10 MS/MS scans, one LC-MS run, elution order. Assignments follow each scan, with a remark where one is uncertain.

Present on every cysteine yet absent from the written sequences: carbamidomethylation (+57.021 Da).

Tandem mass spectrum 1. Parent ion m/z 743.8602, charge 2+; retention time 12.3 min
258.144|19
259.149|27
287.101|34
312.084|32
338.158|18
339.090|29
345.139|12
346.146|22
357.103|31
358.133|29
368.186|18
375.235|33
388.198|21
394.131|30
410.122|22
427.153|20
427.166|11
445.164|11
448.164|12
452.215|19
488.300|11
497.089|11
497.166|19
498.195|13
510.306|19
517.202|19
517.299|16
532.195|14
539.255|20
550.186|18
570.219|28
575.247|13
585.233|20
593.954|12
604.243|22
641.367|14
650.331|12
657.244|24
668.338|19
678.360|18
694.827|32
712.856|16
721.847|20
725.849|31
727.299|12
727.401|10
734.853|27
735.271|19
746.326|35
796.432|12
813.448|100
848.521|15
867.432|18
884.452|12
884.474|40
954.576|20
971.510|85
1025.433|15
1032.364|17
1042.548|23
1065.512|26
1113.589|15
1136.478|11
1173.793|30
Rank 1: GNDSAASAAPQAAVEK
Est. probability: 90%
Mods: none
Elemental formula: C60H99N19O25
Precursor mass error: -0.1 ppm
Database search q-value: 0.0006
Ions assigned: 258.144 y2-H2O, 287.101 b3, 345.139 int. DSAA, 357.103 b4-NH3, 427.153 b5-H2O, 445.164 b5, 498.195 b6-H2O, 517.299 y5, 585.233 b7-H2O, 657.244 b8-NH3, 727.299 b9-H2O, 734.853 p-H2O++, 796.432 y8-NH3, 813.448 y8, 884.474 y9, 971.510 y10, 1042.548 y11, 1113.589 y12

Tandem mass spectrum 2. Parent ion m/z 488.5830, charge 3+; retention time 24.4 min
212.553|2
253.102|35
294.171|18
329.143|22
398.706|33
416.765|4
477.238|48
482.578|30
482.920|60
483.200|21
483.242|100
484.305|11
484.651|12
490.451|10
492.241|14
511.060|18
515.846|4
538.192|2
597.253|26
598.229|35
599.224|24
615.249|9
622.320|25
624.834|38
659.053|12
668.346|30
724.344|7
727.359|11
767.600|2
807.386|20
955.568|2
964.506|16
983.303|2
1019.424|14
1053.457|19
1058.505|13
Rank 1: QSFHDKVNDVFK
Est. probability: 90%
Mods: none
Elemental formula: C66H98N18O20
Precursor mass error: +4.6 ppm
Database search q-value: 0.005
Ions assigned: 329.143 int. VND, 482.578 p-H2O+++, 483.200 b4-NH3, 597.253 b5-H2O, 598.229 b5-NH3, 615.249 b5, 622.320 y5, 624.834 y10++, 668.346 y11++, 964.506 y8, 1053.457 b9-H2O

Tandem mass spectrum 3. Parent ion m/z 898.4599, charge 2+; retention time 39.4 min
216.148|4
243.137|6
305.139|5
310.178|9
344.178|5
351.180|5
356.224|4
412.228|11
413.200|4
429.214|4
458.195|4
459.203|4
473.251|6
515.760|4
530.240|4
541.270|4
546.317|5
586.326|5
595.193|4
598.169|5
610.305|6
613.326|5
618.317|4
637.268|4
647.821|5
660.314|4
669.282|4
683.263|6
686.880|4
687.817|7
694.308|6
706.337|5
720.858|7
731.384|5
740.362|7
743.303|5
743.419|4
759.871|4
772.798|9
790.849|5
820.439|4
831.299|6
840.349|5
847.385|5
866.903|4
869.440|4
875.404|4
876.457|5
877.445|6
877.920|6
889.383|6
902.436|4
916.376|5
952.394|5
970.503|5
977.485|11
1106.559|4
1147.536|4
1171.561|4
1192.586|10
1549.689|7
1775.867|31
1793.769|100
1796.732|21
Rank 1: EIIFTSGATESNNTAIK
Est. probability: 90%
Mods: none
Elemental formula: C77H126N20O29
Precursor mass error: +2.9 ppm
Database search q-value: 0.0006
Ions assigned: 243.137 b2, 356.224 b3, 515.760 y10-H2O++, 546.317 y5, 586.326 b5-H2O, 720.858 y14++, 876.457 y8, 977.485 y9, 1192.586 y12

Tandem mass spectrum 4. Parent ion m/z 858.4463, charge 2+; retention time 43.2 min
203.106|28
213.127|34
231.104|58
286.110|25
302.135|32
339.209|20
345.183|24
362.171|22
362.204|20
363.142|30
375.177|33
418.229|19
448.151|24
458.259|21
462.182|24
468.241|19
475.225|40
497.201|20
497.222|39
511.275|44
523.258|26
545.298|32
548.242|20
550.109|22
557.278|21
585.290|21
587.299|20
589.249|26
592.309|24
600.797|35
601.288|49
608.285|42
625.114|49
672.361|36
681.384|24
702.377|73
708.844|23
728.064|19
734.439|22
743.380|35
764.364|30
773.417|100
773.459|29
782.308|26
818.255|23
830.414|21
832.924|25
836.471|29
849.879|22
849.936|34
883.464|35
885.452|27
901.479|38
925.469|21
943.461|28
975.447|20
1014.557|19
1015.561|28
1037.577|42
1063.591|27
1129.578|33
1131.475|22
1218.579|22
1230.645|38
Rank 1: TEAALTDLQAGADAQLK
Est. probability: 99%
Mods: none
Elemental formula: C72H122N20O28
Precursor mass error: +2.5 ppm
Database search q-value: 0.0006
Ions assigned: 203.106 a2, 302.135 b3, 468.241 b5-H2O, 587.299 b6, 672.361 y13++, 702.377 y7, 773.417 y8, 849.936 p-NH3++, 883.464 y9-H2O, 901.479 y9, 925.469 b9-H2O, 943.461 b9, 1014.557 y10, 1129.578 y11, 1230.645 y12

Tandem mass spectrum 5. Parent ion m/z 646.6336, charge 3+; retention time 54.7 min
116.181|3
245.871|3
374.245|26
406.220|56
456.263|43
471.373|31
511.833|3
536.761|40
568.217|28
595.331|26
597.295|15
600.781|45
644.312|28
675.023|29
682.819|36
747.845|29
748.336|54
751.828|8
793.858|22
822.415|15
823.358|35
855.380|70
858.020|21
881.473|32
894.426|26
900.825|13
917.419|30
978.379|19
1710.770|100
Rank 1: DLSQMYQDSHMLDLNK
Est. probability: 90%
Mods: none
Elemental formula: C81H128N22O29S2
Precursor mass error: +6.7 ppm
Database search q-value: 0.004
Ions assigned: 374.245 y3, 536.761 y9++, 600.781 y10++, 747.845 y12++, 855.380 y14++

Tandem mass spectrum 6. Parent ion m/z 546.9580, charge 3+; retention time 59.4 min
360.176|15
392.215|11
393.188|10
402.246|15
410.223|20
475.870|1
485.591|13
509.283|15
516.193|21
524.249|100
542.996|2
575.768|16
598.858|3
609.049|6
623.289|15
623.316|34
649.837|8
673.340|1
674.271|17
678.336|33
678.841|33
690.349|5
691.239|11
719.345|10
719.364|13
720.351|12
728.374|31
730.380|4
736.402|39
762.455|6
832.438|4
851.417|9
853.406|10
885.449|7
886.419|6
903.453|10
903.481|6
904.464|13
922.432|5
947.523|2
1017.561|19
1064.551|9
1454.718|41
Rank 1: ALVGPHAAADIVDSFR
Est. probability: 99%
Mods: none
Elemental formula: C73H115N21O22
Precursor mass error: -0.2 ppm
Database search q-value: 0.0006
Ions assigned: 524.249 y4, 623.316 y5, 649.837 y12++, 678.336 y13++, 678.841 y13++ isotope, 719.364 y6-NH3, 736.402 y6, 851.417 y7, 885.449 b10-H2O, 903.481 b10, 904.464 y8-H2O, 1064.551 y10, 1454.718 y14

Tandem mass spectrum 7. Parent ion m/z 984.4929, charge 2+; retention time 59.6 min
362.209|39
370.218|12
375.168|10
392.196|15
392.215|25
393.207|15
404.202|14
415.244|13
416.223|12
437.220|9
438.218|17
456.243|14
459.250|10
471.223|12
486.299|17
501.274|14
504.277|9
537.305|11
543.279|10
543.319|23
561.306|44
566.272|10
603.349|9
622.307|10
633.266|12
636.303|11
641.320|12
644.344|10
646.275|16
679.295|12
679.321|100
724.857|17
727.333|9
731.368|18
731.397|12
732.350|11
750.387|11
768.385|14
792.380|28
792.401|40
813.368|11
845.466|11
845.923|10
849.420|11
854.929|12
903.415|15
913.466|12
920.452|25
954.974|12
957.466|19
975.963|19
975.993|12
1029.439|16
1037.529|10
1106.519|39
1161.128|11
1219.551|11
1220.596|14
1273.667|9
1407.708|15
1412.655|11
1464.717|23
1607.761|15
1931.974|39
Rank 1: LFTAAGTSLGEAGLGGQFDR
Est. probability: 99%
Mods: none
Elemental formula: C86H134N24O29
Precursor mass error: -1.8 ppm
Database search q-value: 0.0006
Ions assigned: 362.209 b3, 437.220 y3, 504.277 b5, 561.306 b6, 644.344 b7-H2O, 679.321 y6, 731.368 b8-H2O, 768.385 y16++, 792.401 y7, 849.420 y8, 903.415 y9-NH3, 920.452 y9, 975.993 p-NH3++, 1106.519 y11, 1407.708 y14, 1464.717 y15

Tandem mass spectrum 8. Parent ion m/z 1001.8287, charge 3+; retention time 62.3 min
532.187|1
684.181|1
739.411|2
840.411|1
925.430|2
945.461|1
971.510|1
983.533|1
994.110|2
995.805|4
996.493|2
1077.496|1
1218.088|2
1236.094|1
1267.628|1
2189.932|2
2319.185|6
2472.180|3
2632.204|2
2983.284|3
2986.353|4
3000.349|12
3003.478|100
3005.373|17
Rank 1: IGTAEVESALTEHPDCAEAAVIGVDHALK
Est. probability: 60%
Ions assigned: 739.411 y7, 840.411 b9-H2O, 971.510 b10, 3003.478 p

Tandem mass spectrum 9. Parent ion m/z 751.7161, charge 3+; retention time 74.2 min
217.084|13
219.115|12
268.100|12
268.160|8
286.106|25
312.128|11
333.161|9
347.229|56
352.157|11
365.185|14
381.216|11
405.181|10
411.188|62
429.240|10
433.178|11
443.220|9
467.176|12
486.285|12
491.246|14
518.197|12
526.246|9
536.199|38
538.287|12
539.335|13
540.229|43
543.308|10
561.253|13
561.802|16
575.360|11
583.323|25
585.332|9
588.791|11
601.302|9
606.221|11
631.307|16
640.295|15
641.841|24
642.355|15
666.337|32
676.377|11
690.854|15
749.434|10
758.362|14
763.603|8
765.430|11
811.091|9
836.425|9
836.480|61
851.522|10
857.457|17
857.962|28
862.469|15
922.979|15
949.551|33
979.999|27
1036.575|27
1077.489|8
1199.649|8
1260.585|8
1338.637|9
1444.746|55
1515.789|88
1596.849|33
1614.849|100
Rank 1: [-17.0265]-QALDEVVALASSHSDATLSSLR
Est. probability: 90%
Mods: cyclisation to pyroglutamate on the N-terminus
Elemental formula: C95H157N27O36
Precursor mass error: -0.9 ppm
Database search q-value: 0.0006
Ions assigned: 411.188 b4, 540.229 b5, 575.360 y5, 666.337 y13++, 857.457 y17++, 857.962 y17++ isotope, 862.469 y8, 1444.746 y14, 1515.789 y15, 1596.849 y16-H2O, 1614.849 y16

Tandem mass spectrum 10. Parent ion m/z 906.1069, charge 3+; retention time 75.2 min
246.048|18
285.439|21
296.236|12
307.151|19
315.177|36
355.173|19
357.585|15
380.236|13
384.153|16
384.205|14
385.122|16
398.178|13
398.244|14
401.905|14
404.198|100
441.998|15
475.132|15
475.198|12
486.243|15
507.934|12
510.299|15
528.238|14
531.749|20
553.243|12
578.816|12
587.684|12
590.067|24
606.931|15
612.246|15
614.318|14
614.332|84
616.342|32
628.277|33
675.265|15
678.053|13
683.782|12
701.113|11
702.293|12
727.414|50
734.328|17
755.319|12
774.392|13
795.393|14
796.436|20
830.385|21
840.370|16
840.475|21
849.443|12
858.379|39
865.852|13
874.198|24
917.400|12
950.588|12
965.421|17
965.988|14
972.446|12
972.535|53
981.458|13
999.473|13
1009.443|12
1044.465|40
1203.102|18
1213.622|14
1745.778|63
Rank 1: CPVVDTWWQTETGNAMLIPLPCK
Est. probability: 90%
Mods: only the fixed ones
Elemental formula: C121H186N30O35S3
Precursor mass error: +4.8 ppm
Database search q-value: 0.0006
Ions assigned: 404.198 y3, 553.243 b5-H2O, 578.816 y10++, 614.332 y5, 727.414 y6, 830.385 a7, 840.370 b7-H2O, 858.379 b7, 1044.465 b8, 1213.622 y11, 1745.778 b15

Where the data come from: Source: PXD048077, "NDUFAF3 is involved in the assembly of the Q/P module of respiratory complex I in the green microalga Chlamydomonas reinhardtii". This sample is of Chlamydomonas reinhardtii origin. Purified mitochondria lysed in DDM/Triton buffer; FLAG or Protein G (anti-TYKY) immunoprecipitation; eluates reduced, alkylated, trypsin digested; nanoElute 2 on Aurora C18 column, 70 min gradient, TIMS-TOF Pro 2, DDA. Experimental condition: material: purified mitochondria; extract: immunoprecipitation eluate. Proteins were digested with trypsin. Spectra were acquired on Q Exactive.